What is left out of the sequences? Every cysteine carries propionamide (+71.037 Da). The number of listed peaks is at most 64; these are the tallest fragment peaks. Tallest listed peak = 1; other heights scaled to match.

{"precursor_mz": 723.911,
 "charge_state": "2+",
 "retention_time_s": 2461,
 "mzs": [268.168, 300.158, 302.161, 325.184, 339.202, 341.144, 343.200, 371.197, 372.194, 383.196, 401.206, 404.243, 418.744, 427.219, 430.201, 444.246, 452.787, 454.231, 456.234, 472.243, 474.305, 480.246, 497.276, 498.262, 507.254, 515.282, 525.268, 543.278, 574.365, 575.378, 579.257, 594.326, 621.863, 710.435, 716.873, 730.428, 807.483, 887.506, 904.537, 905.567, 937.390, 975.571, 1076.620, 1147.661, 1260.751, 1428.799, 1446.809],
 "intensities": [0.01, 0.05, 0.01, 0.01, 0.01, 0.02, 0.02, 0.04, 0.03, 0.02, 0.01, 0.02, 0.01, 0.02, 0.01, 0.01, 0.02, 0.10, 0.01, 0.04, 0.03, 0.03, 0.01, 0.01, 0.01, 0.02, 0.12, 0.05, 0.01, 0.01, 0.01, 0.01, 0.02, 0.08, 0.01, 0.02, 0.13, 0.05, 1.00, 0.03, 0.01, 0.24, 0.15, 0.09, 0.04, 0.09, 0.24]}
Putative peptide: ADLATAPPHVTVVR - very high, 99%
PTMs: none | Formula: C64H107N19O19 | Calculated monoisotopic mass: 1445.7991 Da | Explained intensity: 85% | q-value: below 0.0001 | Protein: Leucine-rich repeat-containing protein 47 (LRRC47, Q8N1G4) | Neutral mass: 1445.807 Da | Order taken from the database: A1-D2, H9-V10, T11-R14
Identified fragments: 904.537 (y8) | 975.571 (y9) | 1446.809 (parent) | 1076.620 (y10) | 807.483 (y7) | 525.268 (b6-H2O) | 454.231 (b5-H2O) | 1147.661 (y11) | 710.435 (y6) | 543.278 (b6) | 887.506 (y8-NH3) | 300.158 (b3) | 1260.751 (y12) | 371.197 (b4) | 472.243 (b5) | 474.305 (y4) | 621.863 (y12-H2O²⁺) | 515.282 (a6) | 404.243 (y7²⁺) | 343.200 (a4) | 401.206 (DLAT internal) | 444.246 (a5)

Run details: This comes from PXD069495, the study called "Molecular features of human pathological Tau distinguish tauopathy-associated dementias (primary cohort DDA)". Source organism: Homo sapiens. Conditions of this sample: material: cerebral cortex; clinical group: chronic traumatic encephalopathy; extract: sarkosyl-insoluble fraction. Digestion of the proteins employed trypsin. The instrument used was timsTOF Pro.